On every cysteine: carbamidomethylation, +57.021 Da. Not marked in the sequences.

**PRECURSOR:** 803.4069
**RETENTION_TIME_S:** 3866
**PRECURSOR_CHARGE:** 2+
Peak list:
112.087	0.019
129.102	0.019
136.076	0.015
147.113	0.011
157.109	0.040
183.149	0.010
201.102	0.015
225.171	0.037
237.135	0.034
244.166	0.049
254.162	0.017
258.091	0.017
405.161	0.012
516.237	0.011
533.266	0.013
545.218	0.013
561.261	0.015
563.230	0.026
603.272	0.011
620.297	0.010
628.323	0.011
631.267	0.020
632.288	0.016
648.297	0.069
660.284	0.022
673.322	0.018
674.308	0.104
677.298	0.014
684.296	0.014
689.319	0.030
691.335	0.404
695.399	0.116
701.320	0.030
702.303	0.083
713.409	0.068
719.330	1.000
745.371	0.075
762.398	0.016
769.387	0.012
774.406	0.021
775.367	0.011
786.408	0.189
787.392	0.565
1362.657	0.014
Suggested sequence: no confident match

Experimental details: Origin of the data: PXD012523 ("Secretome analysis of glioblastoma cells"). Taxon: Homo sapiens. Proteins were subjected to digestion with trypsin. MS/MS on Q Exactive, fragmentation by HCD.